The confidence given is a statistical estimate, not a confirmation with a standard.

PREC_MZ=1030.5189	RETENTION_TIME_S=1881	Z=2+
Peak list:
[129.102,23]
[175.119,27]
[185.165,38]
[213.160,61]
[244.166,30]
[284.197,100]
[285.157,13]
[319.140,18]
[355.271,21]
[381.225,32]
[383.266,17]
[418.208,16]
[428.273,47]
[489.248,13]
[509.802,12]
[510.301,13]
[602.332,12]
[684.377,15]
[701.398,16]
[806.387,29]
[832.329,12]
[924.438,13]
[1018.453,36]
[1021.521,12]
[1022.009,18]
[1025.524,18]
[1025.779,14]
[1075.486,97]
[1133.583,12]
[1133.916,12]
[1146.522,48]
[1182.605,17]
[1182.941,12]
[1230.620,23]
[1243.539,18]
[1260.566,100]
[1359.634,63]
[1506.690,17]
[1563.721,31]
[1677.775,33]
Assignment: IVAVNGFVNAGPDFYDHPK (very strong, 99%)
Calculated mass: 2059.0163 Da
Taxon: Akkermansia muciniphila
Annotated peaks: 129.102 [y1-H2O+], 185.165 [a2+], 213.160 [b2+], 244.166 [y2+], 284.197 [b3+], 285.157 [int. AVN], 319.140 [int. NGF], 355.271 [a4+], 381.225 [y3+], 383.266 [b4+], 418.208 [int. VNGF], 684.377 [b7-NH3+], 701.398 [b7+], 806.387 [y6+], 924.438 [y17++], 1022.009 [prec-NH3++], 1075.486 [y9+], 1146.522 [y10+], 1243.539 [y11-NH3+], 1260.566 [y11+], 1359.634 [y12+], 1506.690 [y13+], 1563.721 [y14+], 1677.775 [y15+]

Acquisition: The sample was prepared from Akkermansia muciniphila ATCC BAA-835. Protein cleavage by trypsin. Tandem mass spectra were obtained on Orbitrap Exploris 480 by means of HCD fragmentation.